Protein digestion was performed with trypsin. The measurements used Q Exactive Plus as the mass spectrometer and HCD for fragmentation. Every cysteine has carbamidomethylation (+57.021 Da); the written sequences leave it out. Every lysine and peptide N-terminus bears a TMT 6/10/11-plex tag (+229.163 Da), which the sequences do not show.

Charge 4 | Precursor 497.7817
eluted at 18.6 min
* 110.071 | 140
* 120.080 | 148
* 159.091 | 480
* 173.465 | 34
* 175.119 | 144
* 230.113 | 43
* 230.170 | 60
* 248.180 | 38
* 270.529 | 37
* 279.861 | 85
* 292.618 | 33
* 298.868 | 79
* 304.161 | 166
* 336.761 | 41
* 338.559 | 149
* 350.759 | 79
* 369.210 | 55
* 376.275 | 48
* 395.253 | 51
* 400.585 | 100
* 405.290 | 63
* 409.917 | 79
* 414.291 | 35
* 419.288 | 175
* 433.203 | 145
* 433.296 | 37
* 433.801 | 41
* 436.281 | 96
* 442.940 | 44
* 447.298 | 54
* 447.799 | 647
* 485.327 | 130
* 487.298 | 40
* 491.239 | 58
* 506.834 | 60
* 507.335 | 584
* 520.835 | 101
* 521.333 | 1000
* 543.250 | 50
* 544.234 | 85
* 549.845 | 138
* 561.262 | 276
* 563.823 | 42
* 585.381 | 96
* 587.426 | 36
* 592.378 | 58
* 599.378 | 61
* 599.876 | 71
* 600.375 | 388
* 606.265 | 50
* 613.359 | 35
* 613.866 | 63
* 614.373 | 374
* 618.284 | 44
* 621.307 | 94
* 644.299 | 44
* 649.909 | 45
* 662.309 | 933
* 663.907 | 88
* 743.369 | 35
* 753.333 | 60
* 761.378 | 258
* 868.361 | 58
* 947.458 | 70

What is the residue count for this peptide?
12 amino acid residues.

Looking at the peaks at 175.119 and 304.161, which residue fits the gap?
Gap of 129.042 observed, consistent with residue mass 129.043 for glutamate (E).

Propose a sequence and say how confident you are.
KIHGFWVTQEER, probability 99%

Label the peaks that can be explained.
y1 (175.119), y2 (304.161), y3 (433.203), y4 (561.262), y5 (662.309), y6 (761.378), y7 (947.458), b1 (587.426), b2^2 (350.759), b3^2 (419.288), b3^3 (279.861), b4^2 (447.799), b4^3 (298.868), b5^2 (521.333), b6^2 (614.373), b6^3 (409.917), b7^2 (663.907), b7^3 (442.940), y4-18 (543.250), y4-17 (544.234), y5-18 (644.299), y6-18 (743.369), internal TQ (230.113), imm H (110.071), imm F (120.080), imm W (159.091), tag ion (230.170)

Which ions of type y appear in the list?
y1, y2, y3, y4, y5, y6 and y7.

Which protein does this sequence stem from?
Spermatogenesis-associated protein 20-like TRX domain-containing protein (CTHT_0010970, G0S0R5, Chaetomium thermophilum), residues 194 to 205.